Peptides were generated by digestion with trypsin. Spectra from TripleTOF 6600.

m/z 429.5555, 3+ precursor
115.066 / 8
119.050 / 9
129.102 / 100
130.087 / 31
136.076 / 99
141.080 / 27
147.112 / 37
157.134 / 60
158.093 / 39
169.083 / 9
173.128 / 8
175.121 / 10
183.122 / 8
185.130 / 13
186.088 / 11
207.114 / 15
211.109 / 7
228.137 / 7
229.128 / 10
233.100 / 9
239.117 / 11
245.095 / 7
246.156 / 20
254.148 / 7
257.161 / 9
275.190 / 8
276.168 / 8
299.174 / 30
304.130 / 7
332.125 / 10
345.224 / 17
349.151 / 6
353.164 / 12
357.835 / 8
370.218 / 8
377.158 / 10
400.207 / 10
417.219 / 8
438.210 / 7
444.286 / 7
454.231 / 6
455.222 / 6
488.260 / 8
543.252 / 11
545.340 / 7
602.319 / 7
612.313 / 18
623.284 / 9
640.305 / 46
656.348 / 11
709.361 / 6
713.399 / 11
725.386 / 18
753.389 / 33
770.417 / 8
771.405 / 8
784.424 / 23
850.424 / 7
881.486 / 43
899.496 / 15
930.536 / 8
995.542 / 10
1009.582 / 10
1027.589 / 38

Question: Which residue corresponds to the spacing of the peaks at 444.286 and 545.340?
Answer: Observed difference: 101.054. Matching residue: threonine (T). Residue mass: 101.048.

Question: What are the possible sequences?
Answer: THNPYETVVAR, probability 99%

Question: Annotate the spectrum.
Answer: immonium Y at 136.076 | y1-NH3 at 158.093 | y1 at 175.121 | y2-NH3 at 229.128 | b2 at 239.117 | y2 at 246.156 | y3 at 345.224 | y4 at 444.286 | y5 at 545.340

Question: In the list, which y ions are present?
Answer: y1, y2, y3, y4 and y5.

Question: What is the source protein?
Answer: ATP-dependent DNA helicase (Cgl0854, Q8NS28), residues 174 to 184.

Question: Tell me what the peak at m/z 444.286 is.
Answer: m/z 444.286 is identified as y4, representing the last 4 residues (VVAR), charge 1+.

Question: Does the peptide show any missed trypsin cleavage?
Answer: No site was missed.